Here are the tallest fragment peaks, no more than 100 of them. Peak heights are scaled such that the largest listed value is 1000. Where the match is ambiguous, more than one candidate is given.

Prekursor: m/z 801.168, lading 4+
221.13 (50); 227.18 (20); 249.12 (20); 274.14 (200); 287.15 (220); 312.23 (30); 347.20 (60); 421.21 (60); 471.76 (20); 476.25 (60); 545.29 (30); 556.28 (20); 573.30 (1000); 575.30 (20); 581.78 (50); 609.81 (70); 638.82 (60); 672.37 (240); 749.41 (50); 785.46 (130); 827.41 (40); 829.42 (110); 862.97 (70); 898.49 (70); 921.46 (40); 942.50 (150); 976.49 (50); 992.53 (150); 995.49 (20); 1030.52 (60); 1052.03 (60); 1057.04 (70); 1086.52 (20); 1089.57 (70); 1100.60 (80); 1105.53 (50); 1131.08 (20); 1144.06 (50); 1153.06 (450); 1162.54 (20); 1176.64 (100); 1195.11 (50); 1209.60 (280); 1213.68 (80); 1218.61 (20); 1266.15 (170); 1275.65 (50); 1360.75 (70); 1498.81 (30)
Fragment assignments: int(IL) (227.18), y5++ (287.15), y3+ (347.20), b8++ (471.76), y4+ (476.25), b9++ (545.29), y5-NH3+ (556.28), y5+ (573.30), b10++ (609.81), y6+ (672.37), y13++ (749.41), y7+ (785.46), b7+ (829.42), y16++ (862.97), y17++ (898.49), b17++ (921.46), b8+ (942.50), y19++ (992.53), y20++ (1057.04), b20-NH3++ (1086.52), b9+ (1089.57), y10+ (1100.60), b21-NH3++ (1144.06), y11+ (1213.68), b10+ (1218.61), b11+ (1275.65), y12+ (1360.75)
Leading candidate: IPDRPYSLFEGMAGAVHFLSDILVPETAR
Probability: 0.99
Close rivals: none
Modified residues: none
Monoisotopic mass: 3200.6329 Da
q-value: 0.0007
Species: Mus musculus
Stretches of unproven order: I1-S7, G14-V16, S20-I22, T27-R29

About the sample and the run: Material from Mus musculus was analysed. Recorded for this sample: material: brain. Digestion of the proteins employed trypsin. The instrument used was Q Exactive.